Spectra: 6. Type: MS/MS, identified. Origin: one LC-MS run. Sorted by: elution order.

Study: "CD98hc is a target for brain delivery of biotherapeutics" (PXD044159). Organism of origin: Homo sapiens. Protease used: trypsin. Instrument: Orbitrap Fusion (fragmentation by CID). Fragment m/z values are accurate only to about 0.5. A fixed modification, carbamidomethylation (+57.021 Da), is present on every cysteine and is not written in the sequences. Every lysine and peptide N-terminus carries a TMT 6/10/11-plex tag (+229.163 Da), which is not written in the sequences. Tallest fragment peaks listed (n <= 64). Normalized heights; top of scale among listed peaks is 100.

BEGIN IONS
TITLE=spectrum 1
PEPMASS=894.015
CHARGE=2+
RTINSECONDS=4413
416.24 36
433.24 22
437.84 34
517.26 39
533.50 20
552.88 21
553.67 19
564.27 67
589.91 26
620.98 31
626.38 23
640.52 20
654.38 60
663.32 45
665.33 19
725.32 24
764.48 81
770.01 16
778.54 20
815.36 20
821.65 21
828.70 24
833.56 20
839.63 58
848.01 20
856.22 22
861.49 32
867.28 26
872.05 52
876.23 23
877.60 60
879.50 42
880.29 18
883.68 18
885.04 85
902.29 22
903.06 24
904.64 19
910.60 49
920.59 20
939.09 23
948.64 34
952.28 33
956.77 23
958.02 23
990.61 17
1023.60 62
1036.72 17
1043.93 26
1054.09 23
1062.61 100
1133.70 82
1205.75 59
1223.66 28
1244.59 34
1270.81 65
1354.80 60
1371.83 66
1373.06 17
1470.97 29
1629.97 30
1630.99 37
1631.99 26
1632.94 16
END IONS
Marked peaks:
y2+ 433.24
y3+ 564.27
y4+ 663.32
y5+ 764.48
y6+ 877.60
y7+ 948.64
y8+ 1062.61
y9+ 1133.70
y10+ 1270.81
y11+ 1371.83
y12+ 1470.97
b2+ 416.24
b3+ 517.26
b4+ 654.38
b5+ 725.32
b6+ 839.63
b7+ 910.60
b8+ 1023.60
b10+ 1223.66
b11+ 1354.80
b10-H2O+ 1205.75
a4+ 626.38
parent-H2O++ 885.04
Possible peptides:
* SVTHANALTVMGK (prob. 0.99)

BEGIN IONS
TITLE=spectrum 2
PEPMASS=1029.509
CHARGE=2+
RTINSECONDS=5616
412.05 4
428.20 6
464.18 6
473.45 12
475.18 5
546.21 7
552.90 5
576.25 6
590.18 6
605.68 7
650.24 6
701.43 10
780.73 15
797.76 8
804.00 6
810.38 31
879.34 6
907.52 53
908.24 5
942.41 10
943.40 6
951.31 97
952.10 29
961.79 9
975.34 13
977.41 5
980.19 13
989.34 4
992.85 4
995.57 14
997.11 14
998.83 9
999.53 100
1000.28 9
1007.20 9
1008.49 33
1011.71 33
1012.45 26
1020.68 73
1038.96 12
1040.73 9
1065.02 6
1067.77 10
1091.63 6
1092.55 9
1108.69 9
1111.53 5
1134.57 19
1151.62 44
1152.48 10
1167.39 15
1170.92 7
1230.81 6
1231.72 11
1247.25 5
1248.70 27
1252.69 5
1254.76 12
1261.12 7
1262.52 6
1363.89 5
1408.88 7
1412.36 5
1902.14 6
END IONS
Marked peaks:
y8+ 810.38
y11+ 1151.62
y11++ 576.25
y14+ 1408.88
y15++ 797.76
b2+ 464.18
b3+ 650.24
b6+ 907.52
b8+ 1092.55
b9+ 1248.70
b13++ 804.00
b16++ 942.41
y11-NH3+ 1134.57
y12-H2O+ 1262.52
b9-H2O+ 1230.81
b9-NH3+ 1231.72
a6+ 879.34
parent-H2O++ 1020.68
y11+ M+1 1152.48
Possible peptides:
* FSWGAEGQRPGFGYGGR (prob. 0.99)

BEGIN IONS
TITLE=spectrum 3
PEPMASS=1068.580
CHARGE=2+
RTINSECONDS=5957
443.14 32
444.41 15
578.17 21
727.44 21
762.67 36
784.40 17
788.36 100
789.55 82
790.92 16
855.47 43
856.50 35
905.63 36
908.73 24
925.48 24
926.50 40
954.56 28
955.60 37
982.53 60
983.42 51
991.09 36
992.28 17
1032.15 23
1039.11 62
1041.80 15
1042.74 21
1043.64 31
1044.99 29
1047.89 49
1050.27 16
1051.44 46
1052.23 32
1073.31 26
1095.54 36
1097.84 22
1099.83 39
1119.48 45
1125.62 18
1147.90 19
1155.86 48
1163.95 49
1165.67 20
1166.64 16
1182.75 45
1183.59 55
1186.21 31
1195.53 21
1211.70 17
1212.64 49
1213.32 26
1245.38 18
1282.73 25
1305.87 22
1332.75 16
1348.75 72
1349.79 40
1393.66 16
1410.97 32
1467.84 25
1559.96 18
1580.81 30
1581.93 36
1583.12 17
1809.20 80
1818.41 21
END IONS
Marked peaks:
y6+ 578.17
y8+ 788.36
y9+ 925.48
y10+ 982.53
y11+ 1095.54
y12+ 1182.75
y17+ 1580.81
y17++ 790.92
b2+ 443.14
b5+ 727.44
b6+ 784.40
b7+ 855.47
b8+ 954.56
b11+ 1211.70
b12+ 1348.75
b12+ M+1 1349.79
y17+ M+1 1581.93
Possible peptides:
* VNINGGAVSLGHPIGMSGAR (prob. 0.99)

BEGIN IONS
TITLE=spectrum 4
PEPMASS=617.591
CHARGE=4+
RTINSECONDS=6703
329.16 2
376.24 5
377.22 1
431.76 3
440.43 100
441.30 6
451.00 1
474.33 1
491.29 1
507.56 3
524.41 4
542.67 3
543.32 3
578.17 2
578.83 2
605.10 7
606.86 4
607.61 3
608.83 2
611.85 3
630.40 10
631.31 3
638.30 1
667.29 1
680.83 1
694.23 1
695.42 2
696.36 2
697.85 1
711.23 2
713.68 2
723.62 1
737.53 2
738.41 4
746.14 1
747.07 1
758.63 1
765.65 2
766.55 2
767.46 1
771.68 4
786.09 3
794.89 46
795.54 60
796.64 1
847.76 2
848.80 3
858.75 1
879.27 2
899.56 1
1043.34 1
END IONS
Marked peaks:
y6+ 711.23
y8++ 440.43
b3+ 605.10
b9++ 630.40
b12++ 794.89
Possible peptides:
* MIMATNRPDTLDPALLRPGR (prob. 0.95)

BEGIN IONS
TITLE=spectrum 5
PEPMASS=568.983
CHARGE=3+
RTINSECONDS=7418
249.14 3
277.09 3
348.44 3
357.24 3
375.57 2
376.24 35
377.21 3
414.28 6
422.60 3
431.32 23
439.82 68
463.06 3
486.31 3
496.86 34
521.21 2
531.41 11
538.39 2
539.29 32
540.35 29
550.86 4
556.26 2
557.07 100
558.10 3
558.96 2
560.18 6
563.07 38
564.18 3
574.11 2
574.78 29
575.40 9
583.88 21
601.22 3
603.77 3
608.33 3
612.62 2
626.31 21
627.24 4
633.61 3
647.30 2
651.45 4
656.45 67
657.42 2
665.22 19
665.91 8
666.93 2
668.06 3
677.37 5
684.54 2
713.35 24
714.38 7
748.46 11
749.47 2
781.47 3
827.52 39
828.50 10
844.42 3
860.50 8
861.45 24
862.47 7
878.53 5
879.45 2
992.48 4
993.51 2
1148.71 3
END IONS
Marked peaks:
y1+ 376.24
y2+ 539.29
y3+ 626.31
y4+ 713.35
y4++ 357.24
y5+ 844.42
b4+ 601.22
b5+ 748.46
b6+ 861.45
b6++ 431.32
b7+ 992.48
b7++ 496.86
b9++ 583.88
b10++ 665.22
y3-H2O+ 608.33
b8-H2O++ 531.41
b9-H2O++ 574.78
b10-H2O++ 656.45
parent-H2O+++ 563.07
y1+ M+1 377.21
y3+ M+1 627.24
y4+ M+1 714.38
b5+ M+1 749.47
b6+ M+1 862.47
b7+ M+1 993.51
Possible peptides:
* VNTGFLMSSYK (prob. 0.99)

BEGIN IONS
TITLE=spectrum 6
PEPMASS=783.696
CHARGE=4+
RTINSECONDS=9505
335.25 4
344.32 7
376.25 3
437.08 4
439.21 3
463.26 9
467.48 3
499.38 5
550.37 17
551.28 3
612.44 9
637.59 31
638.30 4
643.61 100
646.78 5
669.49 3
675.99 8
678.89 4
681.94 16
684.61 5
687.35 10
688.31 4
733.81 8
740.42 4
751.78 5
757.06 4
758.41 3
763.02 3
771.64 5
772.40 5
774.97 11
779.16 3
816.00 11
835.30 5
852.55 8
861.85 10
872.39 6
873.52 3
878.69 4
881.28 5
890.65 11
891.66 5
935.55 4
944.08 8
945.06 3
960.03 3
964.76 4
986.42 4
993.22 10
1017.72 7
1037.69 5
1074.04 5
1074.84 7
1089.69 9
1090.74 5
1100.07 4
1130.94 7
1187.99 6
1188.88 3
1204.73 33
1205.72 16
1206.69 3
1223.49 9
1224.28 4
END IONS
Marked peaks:
y1+ 376.25
y2+ 463.26
y3+ 550.37
y4+ 687.35
y5+ 758.41
y6+ 872.39
y13++ 964.76
y13+++ 643.61
y14+++ 681.94
b3+ 499.38
b4+ 612.44
b8+ 1089.69
b9+ 1204.73
b13++ 944.08
b14++ 1017.72
b18++ 1223.49
b19+++ 861.85
b20+++ 890.65
y4-H2O+ 669.49
y13-H2O+++ 637.59
y3+ M+1 551.28
y4+ M+1 688.31
y6+ M+1 873.52
b8+ M+1 1090.74
b9+ M+1 1205.72
Possible peptides:
* VAVIQFSDDPKVEFLLNAHSSK (prob. 0.99)